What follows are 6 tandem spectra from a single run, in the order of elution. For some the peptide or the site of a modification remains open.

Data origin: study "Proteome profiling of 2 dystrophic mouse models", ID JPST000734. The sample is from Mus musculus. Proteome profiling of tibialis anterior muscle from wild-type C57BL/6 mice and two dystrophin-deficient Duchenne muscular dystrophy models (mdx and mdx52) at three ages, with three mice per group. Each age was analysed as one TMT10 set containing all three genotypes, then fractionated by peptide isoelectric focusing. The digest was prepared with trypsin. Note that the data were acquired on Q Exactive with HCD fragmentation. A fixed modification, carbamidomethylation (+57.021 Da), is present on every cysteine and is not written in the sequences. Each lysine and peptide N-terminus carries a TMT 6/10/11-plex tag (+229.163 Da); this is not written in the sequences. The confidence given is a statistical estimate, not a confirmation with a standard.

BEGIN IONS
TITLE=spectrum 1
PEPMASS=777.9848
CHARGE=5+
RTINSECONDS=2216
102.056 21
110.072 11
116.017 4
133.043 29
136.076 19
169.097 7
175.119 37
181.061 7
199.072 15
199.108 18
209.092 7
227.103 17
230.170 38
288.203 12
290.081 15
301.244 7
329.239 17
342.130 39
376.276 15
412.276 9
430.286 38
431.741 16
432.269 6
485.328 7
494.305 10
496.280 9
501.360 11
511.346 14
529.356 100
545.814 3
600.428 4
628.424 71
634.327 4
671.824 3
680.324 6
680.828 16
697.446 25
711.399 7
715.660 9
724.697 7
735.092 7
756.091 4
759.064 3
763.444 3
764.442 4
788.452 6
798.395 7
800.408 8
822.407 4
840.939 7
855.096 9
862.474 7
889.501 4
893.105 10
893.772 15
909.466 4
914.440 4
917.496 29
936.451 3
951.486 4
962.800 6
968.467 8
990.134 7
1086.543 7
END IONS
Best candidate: VTVVCEPEDYAGVAAEM(ox)HGSDSKDTSLETRR with an M+2 precursor - 0.75 or VTVVCEP(ox)EDYAGVAAEMHGSDSKDTSLETRR with an M+2 precursor - 0.10
Marked peaks (top candidate): E immonium at 102.056 | H immonium at 110.072 | C(cam) immonium at 133.043 | Y immonium at 136.076 | y1 at 175.119 | int. EP-CO at 199.108 | int. EP-H2O at 209.092 | int. EP at 227.103 | whole tag at 230.170 | int. CE at 290.081 | a1 at 301.244 | b1 at 329.239 | int. PED at 342.130 | b2-H2O at 412.276 | b2 at 430.286 | y7^2 at 431.741 | y3 at 432.269 | a3 at 501.360 | b3-H2O at 511.346 | b3 at 529.356 | a4 at 600.428 | b4 at 628.424 | y10^2 at 711.399 | b5 at 788.452 | y13^2 at 840.939 | y7 at 862.474 | a6 at 889.501 | y14^2 at 909.466 | y23^3 at 914.440 | b6 at 917.496

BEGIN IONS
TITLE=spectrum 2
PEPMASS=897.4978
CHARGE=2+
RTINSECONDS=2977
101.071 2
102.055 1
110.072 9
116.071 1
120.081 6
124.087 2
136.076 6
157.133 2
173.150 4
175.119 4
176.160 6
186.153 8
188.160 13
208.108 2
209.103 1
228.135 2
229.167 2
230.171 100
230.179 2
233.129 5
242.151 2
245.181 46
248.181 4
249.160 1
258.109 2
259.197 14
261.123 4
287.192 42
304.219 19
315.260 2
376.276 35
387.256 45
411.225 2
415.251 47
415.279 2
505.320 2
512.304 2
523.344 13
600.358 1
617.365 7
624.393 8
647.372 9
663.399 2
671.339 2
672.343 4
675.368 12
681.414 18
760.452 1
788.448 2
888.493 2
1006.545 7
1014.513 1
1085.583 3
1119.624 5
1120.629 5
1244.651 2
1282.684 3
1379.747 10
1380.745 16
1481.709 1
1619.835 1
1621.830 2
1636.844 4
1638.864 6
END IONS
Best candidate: GQPYID(-h2o)EVGTFK - 0.70 or GQPYIDE(-h2o)VGTFK - 0.15
Marked peaks (top candidate): Q immonium at 101.071 | E immonium at 102.055 | F immonium at 120.081 | Y immonium at 136.076 | whole tag at 230.171 | int. PY-CO at 233.129 | a1 at 259.197 | int. PY at 261.123 | b1 at 287.192 | y1 at 376.276 | a2 at 387.256 | b2 at 415.251 | b3 at 512.304 | y2 at 523.344 | y3 at 624.393 | a4 at 647.372 | y4-H2O at 663.399 | b4 at 675.368 | y4 at 681.414 | a5 at 760.452 | b5 at 788.448 | parent-H2O^2 at 888.493 | y7 at 1006.545 | b7 at 1014.513 | y8 at 1119.624 | y8 iso1 at 1120.629 | y9 at 1282.684 | y10 at 1379.747 | y10 iso1 at 1380.745

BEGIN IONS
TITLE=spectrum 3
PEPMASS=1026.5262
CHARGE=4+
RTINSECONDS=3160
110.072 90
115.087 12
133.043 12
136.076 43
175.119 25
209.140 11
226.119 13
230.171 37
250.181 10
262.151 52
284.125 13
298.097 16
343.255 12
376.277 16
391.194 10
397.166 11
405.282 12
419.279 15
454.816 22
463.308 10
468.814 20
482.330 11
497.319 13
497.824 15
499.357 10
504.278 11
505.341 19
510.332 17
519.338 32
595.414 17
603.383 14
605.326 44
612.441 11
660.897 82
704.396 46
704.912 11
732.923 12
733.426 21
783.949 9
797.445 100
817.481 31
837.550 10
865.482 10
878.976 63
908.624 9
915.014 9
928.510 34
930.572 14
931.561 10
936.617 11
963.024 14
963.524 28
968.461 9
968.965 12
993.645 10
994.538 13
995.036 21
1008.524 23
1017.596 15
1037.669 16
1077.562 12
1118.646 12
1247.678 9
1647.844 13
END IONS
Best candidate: LRIPQVTPADSGEYVCHVSN(deam)GAGSQETSLIVTIESR with an M+2 precursor - 0.85
Marked peaks: H immonium at 110.072 | C(cam) immonium at 133.043 | Y immonium at 136.076 | y1 at 175.119 | int. PQ at 226.119 | whole tag at 230.171 | b2^2 at 250.181 | y2 at 262.151 | int. PAD at 284.125 | int. CH at 298.097 | b1 at 343.255 | y3 at 391.194 | int. VCH at 397.166 | b5^2 at 419.279 | b6^2 at 468.814 | b2-NH3 at 482.330 | b2 at 499.357 | y4 at 504.278 | b7-H2O^2 at 510.332 | b7^2 at 519.338 | b3-NH3 at 595.414 | b9^2 at 603.383 | y5 at 605.326 | b3 at 612.441 | b10^2 at 660.897 | y6 at 704.396 | b12^2 at 732.923 | b12^2 iso1 at 733.426 | b13^2 at 797.445 | y7 at 817.481 | b5 at 837.550 | b14^2 at 878.976 | a6 at 908.624 | b15^2 at 928.510 | y8 at 930.572 | b6 at 936.617 | b16^2 at 1008.524 | y9 at 1017.596 | b7 at 1037.669 | y10 at 1118.646 | y11 at 1247.678 | y16 at 1647.844

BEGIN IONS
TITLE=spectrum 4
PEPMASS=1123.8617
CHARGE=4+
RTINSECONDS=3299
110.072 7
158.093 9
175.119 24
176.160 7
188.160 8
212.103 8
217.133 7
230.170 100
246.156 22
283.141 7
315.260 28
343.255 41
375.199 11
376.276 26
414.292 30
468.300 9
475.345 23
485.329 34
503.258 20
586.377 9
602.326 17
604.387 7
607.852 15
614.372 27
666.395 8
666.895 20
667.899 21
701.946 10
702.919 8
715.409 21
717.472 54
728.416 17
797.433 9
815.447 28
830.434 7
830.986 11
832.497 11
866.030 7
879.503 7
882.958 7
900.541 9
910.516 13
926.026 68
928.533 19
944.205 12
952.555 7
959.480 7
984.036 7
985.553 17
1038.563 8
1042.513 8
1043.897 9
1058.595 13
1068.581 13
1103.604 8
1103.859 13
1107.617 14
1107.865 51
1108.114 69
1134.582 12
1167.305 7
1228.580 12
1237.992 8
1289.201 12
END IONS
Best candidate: IAAENSIGM(ox)GPFVETPNALVIRDPITVPERPEDLEVK with an M+1 precursor - 0.60 or IAAENSIGM(ox)GPFVETPN(deam)ALVIRDPITVPERPEDLEVK - 0.15
Marked peaks (top candidate): int. PN at 212.103 | whole tag at 230.170 | int. PNA at 283.141 | a1 at 315.260 | b1 at 343.255 | y1 at 376.276 | b2 at 414.292 | y2 at 475.345 | b3 at 485.329 | y3-H2O at 586.377 | y3 at 604.387 | y8^2 at 607.852 | b4 at 614.372 | y4 at 717.472 | b5 at 728.416 | b6-H2O at 797.433 | b6 at 815.447 | y5 at 832.497 | a7 at 900.541 | y22^3 at 910.516 | y14^2 at 926.026 | b7 at 928.533 | y23^3 at 944.205 | b8 at 985.553 | y7 at 1058.595 | parent-CH4SO^4 at 1107.617 | parent-CH4SO^4 iso1 at 1107.865 | parent-CH4SO^4 iso2 at 1108.114

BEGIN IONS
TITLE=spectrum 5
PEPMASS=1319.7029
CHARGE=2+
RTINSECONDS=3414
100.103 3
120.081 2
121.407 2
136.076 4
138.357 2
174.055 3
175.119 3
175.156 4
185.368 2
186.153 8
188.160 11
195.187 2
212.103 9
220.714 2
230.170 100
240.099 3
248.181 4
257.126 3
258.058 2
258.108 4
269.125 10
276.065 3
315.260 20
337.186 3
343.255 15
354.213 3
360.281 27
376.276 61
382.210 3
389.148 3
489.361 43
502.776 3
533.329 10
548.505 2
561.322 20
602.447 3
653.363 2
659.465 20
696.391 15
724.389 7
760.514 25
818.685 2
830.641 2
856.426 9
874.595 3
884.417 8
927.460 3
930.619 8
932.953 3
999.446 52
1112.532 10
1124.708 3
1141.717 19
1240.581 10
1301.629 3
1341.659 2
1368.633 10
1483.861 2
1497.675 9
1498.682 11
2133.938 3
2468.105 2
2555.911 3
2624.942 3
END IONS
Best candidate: LW(diox)YCDLQQEPNGITGILK - 0.90
Marked peaks: Y immonium at 136.076 | int. PN at 212.103 | whole tag at 230.170 | int. QE-H2O at 240.099 | int. QQ at 257.126 | int. QE at 258.108 | int. PNG at 269.125 | int. CD at 276.065 | a1 at 315.260 | b1 at 343.255 | y1 at 376.276 | int. PNGI at 382.210 | int. CDL at 389.148 | y2 at 489.361 | a2 at 533.329 | b2 at 561.322 | y3 at 602.447 | y4 at 659.465 | a3 at 696.391 | b3 at 724.389 | y5 at 760.514 | a4 at 856.426 | b4 at 884.417 | y7 at 930.619 | b5 at 999.446 | b6 at 1112.532 | y9 at 1141.717 | b7 at 1240.581 | b8 at 1368.633 | b9 at 1497.675 | b9 iso1 at 1498.682

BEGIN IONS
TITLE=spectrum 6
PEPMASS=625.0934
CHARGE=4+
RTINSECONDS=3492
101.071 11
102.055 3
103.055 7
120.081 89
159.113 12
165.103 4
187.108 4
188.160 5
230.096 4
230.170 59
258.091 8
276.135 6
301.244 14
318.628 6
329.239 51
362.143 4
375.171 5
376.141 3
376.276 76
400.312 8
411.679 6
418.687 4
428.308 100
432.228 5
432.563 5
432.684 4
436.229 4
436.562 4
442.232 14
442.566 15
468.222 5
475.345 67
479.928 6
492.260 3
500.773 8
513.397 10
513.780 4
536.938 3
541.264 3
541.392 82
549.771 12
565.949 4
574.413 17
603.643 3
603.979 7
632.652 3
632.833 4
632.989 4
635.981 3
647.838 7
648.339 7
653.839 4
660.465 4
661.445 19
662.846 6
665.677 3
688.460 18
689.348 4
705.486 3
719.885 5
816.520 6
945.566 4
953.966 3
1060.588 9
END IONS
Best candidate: unassigned